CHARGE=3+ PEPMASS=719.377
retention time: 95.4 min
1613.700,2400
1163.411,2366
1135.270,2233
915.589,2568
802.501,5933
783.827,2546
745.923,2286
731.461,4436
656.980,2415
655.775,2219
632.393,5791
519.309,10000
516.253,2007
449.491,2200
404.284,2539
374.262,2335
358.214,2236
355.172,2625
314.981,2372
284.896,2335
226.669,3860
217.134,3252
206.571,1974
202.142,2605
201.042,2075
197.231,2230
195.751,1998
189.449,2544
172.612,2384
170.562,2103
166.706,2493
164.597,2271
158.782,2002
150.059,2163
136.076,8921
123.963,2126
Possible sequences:
1. [TMTpro]-VDIVAINDPFIDLNYM (90%)
Modifications: a TMTpro tag on the N-terminus
Formula: C93[13C]7H155N19[15N]2O29S
Share of listed intensity explained: 41%
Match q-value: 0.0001
Source protein: Glyceraldehyde-3-phosphate dehydrogenase (GAPDH, P04406)
Protein's organism: Homo sapiens
Specificity: one end was not made by the enzyme
Order taken from the database: N7-Y15
Peak identities: {"150.059": "y1 +M", "404.284": "b1 +[TMTpro]-V", "519.309": "b2 +D", "632.393": "b3 +I", "731.461": "b4 +V", "802.501": "b5 +A", "915.589": "b6 +I", "358.214": "PFI internal", "136.076": "Y immonium"}

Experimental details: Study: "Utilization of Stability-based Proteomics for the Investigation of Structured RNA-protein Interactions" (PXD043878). The sample originates from Homo sapiens. The sample: strain: LNCaP; material: nuclear lysate. Proteins were subjected to digestion with trypsin. The spectra come from Orbitrap Exploris 480, and fragmentation was by HCD.